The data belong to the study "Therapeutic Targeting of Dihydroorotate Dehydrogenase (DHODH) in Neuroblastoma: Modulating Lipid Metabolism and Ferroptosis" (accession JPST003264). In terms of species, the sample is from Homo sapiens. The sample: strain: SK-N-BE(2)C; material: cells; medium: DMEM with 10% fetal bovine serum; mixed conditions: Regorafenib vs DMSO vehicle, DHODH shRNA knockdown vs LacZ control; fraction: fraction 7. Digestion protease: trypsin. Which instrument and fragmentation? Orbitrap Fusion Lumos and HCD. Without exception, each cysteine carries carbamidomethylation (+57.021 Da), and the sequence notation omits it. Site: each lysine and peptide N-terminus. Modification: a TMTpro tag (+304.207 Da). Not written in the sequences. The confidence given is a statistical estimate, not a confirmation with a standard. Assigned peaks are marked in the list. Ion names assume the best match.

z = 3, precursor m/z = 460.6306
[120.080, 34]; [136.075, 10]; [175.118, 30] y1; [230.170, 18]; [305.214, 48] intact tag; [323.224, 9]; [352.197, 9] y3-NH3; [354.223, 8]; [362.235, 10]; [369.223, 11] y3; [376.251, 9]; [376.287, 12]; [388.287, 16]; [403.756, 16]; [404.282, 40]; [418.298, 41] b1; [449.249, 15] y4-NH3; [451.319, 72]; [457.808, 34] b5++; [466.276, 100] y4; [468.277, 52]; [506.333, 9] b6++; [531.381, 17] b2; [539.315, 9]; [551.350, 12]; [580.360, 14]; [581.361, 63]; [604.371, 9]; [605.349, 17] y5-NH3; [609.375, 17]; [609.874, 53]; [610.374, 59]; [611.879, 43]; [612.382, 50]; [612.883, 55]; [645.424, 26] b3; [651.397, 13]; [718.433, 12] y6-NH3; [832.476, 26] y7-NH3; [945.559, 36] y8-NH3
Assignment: LLNIRPPPR, 0.99
Modifications: only the fixed ones; Chemical formula: C57[13C]7H111N17[15N]2O14; Calculated mass: 1378.8733 Da; Backbone bonds with an ion: 6 of 8; Source protein: NADH dehydrogenase [ubiquinone] iron-sulfur protein 2, mitochondrial (NDUFS2, O75306); Protein positions: 158-166; Species: Homo sapiens